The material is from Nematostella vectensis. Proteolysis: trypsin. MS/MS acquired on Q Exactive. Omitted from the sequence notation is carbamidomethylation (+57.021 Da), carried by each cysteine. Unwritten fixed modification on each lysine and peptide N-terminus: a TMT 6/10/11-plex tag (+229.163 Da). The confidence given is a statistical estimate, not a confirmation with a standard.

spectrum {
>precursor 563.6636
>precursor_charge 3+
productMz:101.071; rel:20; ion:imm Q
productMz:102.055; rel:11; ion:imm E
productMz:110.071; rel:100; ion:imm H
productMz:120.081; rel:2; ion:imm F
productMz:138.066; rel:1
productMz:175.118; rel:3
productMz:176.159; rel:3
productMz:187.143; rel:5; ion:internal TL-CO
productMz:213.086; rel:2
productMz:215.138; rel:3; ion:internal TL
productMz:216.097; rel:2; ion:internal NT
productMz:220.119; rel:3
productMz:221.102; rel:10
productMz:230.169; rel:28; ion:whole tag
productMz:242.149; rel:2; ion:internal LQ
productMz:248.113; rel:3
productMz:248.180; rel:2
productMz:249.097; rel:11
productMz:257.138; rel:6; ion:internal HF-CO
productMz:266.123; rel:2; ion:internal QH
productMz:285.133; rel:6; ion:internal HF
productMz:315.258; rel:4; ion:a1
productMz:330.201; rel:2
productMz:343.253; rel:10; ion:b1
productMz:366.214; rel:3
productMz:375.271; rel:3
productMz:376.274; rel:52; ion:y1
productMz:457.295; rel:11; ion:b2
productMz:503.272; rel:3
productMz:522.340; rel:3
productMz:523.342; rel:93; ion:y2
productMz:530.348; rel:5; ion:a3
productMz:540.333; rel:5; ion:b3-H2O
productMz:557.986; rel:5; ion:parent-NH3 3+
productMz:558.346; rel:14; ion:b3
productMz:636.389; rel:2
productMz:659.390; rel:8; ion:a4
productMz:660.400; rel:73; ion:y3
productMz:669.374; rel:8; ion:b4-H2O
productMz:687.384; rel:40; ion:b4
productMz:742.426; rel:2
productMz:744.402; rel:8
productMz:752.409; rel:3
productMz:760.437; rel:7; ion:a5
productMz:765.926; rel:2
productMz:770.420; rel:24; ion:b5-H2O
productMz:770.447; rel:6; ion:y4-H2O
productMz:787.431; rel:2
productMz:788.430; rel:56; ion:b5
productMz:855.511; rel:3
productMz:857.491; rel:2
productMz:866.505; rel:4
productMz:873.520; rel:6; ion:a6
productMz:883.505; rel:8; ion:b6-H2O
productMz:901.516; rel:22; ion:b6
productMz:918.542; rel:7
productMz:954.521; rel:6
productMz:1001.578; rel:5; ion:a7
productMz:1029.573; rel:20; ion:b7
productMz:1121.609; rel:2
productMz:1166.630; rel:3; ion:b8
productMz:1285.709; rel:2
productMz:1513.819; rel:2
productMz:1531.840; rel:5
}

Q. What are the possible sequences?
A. LNTETLQHFK
Posterior probability: 99%
Runners-up: -

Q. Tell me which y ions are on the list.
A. y1, y2 and y3.